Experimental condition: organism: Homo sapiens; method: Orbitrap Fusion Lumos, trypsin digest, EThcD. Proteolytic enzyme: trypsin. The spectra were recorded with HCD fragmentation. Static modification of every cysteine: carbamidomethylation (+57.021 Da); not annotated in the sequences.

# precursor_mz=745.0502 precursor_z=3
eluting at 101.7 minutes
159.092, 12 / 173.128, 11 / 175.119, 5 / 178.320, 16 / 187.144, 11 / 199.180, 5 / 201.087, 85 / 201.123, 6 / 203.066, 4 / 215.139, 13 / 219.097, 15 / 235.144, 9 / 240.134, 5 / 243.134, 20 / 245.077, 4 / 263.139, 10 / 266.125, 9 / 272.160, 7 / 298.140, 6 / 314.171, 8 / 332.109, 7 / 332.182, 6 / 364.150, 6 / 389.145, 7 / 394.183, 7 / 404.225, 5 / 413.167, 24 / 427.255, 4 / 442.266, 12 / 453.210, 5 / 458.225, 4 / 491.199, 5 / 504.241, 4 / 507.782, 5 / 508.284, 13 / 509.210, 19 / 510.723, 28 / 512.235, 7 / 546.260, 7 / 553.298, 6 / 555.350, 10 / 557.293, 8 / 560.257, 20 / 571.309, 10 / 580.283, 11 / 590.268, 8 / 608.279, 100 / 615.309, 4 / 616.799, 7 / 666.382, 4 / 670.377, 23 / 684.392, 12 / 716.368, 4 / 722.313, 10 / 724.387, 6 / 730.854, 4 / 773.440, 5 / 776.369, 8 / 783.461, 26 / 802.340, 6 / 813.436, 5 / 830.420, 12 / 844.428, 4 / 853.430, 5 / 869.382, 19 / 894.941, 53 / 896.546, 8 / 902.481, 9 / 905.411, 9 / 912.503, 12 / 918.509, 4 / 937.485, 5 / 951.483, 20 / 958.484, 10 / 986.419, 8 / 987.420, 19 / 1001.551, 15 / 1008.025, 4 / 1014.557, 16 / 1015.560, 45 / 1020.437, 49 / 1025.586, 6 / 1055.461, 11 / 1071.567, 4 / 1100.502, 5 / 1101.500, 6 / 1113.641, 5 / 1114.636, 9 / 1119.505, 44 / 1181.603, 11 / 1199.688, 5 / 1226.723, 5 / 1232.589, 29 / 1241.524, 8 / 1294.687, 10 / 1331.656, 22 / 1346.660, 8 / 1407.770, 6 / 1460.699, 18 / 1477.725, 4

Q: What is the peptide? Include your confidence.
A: AGHQDVPAEDVIVEKAEIIEA
Match probability: 99%

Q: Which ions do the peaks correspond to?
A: 201.087 is y2-H2O, 215.139 is int EI-CO, 219.097 is y2, 243.134 is int EI, 245.077 is int ED, 266.125 is b3, 298.140 is int PAE, 314.171 is y3-H2O, 332.182 is y3, 394.183 is b4, 413.167 is int PAED, 427.255 is y4-H2O, 442.266 is int KAEI, 453.210 is b9 2+, 458.225 is int EKAE, 491.199 is b5-H2O, 509.210 is b5, 510.723 is b10 2+, 512.235 is int PAEDV, 560.257 is b11 2+, 580.283 is a6, 590.268 is b6-H2O, 608.279 is b6, 616.799 is b12 2+, 730.854 is b14 2+, 773.440 is y7, 776.369 is b8, 813.436 is y15 2+, 830.420 is b16 2+, 894.941 is b17 2+, 902.481 is y8, 905.411 is b9, 951.483 is b18 2+, 1001.551 is y9, 1008.025 is b19 2+, 1020.437 is b10, 1101.500 is b11-H2O, 1114.636 is y10, 1119.505 is b11, 1232.589 is b12, 1331.656 is b13, 1460.699 is b14

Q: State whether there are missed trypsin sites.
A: The count is 1, after K15.

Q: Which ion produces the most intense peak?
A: m/z 608.279 is assigned as b6, that is, the first 6 residues (AGHQDV), charge 1+.